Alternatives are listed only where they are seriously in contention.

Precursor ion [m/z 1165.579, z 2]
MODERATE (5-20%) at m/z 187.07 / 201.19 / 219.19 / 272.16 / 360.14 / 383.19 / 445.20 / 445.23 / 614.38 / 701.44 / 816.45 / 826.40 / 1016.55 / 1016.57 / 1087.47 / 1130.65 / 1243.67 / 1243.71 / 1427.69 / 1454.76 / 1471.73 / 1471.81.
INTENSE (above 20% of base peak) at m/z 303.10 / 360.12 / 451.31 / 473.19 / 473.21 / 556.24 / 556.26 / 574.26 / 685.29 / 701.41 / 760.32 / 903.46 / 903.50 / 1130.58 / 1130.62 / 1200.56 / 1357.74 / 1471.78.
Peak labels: 451.31 y1; 614.38 y2; 701.41 y3; 816.45 y4; 903.46 y5; 1016.55 y6; 1243.67 y8; 1357.74 y9; 1471.78 y10; 303.10 b2; 360.12 b3; 473.21 b4; 574.26 b5; 760.32 b7; 1087.47 b10; 1200.56 b11; 1427.69 b13; 1454.76 y10-NH3; 556.24 b5-H2O; 685.29 b6-H2O; 272.16 internal-GIT
Peptide call: [Acetyl]-MEGITEGVNNINISDSYK[iTRAQ8plex] (almost certain, 99%)
Calculated monoisotopic mass: 2329.1414 Da; Matched intensity: 62%; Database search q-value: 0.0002; Protein match: DNA/RNA-binding protein Alba-like domain-containing protein (Ahy_A07g037378, A0A445CIK1); Precursor neutral mass: 2329.143 Da

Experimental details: Source species: Arachis hypogaea. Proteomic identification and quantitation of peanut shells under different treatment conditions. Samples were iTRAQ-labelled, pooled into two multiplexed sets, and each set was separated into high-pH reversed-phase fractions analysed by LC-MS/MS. Conditions of this sample: run type: fraction series; material: shell; extract: high-pH reversed-phase peptide fraction; itraq channels: mixed treatment conditions. The peptides result from digestion with trypsin. Data acquired on TripleTOF 5600.